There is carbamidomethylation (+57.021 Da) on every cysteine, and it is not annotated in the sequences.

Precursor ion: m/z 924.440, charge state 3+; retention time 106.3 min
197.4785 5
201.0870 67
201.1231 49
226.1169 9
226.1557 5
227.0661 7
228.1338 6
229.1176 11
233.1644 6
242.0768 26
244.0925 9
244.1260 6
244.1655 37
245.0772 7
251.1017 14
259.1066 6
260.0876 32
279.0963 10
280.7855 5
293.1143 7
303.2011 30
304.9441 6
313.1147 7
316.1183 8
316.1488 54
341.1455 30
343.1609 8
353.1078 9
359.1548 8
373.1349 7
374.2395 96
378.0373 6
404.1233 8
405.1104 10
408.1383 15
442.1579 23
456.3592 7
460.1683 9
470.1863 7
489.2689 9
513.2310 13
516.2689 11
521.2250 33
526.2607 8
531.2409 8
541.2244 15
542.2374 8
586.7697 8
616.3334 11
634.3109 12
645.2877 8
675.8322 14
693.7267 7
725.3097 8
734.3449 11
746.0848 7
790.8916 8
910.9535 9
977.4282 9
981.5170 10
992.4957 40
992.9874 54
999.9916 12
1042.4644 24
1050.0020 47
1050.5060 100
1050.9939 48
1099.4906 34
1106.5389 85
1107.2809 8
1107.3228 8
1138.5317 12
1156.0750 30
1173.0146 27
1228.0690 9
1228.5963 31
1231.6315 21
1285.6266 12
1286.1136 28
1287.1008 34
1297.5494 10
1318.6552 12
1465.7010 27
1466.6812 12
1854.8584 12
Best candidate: AEDGSVIDYELIDQDARDLYDAGVK via the M+1 peak
Match confidence: fairly high
PTMs: none
Protein: Annexin A2 (ANXA2, P07355)
Neutral mass: 2770.298 Da (M+1 peak)
Peak annotations: 1050.51 is y18++ isotope, 374.24 is y4, 1106.54 is y19++, 201.09 is b2, 1050.99 is b19-H2O++, 1050.00 is y18++, 992.50 is y17++, 521.23 is internal IDYE, 260.09 is internal DGS, 1156.08 is y20++, 303.20 is y3, 1465.70 is y13, 242.08 is internal DGS-H2O, 442.16 is b5-H2O, 408.14 is internal DYE, 541.22 is b6-H2O, 675.83 is y12++, 634.31 is y6-H2O, 1285.63 is y23++, 910.95 is y16++, 244.09 is internal DAG, 489.27 is y5, 460.17 is b5, 316.12 is b3, 343.16 is internal DAGV, 359.15 is internal DGSV, 373.13 is b4, 228.13 is internal AGV

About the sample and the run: Organism of origin: Homo sapiens. Sample details: material: cultured cells; fraction: HILIC fraction 13. Digestion enzyme: trypsin. Note that fragmentation was by HCD.